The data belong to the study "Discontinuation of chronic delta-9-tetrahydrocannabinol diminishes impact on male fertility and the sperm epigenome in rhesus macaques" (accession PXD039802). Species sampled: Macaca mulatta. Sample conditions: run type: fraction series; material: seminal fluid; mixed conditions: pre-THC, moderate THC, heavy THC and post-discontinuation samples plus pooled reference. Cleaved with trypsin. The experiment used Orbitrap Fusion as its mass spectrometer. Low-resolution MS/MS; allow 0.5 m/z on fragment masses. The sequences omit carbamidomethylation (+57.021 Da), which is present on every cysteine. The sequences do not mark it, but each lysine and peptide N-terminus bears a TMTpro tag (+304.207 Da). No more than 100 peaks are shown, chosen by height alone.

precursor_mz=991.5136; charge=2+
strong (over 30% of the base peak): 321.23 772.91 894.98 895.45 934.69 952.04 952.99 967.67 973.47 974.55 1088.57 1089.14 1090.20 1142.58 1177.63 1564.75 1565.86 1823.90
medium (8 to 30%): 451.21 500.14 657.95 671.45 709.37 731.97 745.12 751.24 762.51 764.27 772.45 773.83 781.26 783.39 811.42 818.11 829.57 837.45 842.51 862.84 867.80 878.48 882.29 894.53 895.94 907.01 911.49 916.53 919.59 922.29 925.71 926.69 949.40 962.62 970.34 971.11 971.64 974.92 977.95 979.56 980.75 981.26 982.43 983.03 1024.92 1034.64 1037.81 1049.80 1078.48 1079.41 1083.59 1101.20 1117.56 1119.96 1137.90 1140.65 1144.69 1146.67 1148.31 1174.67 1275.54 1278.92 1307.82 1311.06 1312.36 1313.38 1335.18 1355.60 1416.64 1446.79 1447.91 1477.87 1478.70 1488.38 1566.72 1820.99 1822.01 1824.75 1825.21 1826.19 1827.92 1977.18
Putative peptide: ISGGSVVELQGDEMTR (0.90)
Modifications: only the fixed ones; Formula: C76[13C]7H141N21[15N]2O30S; Calculated mass: 1981.0111 Da; Matched intensity: 8%; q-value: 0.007; Observed mass: 1981.013 Da
What each peak is: y(10) = 1177.63; y(15) = 1564.75; b(9) = 1146.67; y(8) = 949.40; p-H2O^2+ = 982.43; b(12) = 1446.79; y(14) = 1477.87; y(9) = 1078.48; y(14) isotope = 1478.70